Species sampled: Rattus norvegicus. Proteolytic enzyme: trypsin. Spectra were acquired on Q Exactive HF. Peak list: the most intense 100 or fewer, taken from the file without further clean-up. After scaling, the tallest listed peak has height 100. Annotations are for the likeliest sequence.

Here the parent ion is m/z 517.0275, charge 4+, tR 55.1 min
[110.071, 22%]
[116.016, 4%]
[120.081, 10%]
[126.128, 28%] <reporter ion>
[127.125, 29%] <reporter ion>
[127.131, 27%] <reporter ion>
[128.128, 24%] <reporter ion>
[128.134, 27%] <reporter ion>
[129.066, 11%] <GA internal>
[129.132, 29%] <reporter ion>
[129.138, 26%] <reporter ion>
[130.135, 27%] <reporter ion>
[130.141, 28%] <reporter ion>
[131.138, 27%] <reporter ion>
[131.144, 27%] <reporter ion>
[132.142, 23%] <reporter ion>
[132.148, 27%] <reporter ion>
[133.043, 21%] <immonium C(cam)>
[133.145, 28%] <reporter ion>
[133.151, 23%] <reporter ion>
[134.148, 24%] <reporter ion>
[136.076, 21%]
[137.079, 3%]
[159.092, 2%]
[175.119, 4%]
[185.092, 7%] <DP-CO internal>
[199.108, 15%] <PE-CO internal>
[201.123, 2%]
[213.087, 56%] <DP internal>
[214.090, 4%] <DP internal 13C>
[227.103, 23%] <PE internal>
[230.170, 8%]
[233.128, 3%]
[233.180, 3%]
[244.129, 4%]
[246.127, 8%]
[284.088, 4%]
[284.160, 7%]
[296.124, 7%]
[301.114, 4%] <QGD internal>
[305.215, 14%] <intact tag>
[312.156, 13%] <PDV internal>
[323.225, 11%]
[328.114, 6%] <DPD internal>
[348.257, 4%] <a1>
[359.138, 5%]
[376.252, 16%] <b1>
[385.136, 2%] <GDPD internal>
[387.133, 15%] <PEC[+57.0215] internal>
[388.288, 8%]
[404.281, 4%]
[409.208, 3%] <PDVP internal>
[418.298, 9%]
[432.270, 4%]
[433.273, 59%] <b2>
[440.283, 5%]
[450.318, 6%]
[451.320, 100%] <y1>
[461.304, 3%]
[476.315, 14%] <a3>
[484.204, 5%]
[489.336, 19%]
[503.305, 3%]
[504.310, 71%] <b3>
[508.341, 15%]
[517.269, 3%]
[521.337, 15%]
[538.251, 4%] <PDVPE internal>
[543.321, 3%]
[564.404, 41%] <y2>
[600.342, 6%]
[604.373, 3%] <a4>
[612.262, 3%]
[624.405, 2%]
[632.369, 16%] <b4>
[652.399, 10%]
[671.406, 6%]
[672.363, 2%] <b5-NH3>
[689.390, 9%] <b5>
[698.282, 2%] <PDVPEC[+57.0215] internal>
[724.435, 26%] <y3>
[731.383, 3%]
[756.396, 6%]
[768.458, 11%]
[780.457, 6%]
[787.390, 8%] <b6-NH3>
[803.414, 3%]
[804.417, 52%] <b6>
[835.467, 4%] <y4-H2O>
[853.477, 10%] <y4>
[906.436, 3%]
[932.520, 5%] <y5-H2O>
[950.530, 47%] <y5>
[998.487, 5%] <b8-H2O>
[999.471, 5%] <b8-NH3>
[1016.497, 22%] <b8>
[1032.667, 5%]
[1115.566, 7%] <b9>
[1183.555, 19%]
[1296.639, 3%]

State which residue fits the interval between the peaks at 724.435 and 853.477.
Observed 129.042, residue mass 129.043, matched to glutamate (E).

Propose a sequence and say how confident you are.
[+304.2071]-AGAQGDPDVPEC[+57.0215]LK[+304.2071] - near certain

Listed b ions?
b1, b2, b3, b4, b5, b6, b8 and b9.

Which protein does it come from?
E3 ubiquitin-protein ligase UBR4 (Ubr4, Q2TL32), residues 768 to 781; the same sequence is also encoded elsewhere (other genes: 1).

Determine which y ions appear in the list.
y1, y2, y3, y4 and y5.

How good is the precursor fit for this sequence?
The error is +0.1 ppm, given a calculated m/z of 517.0274.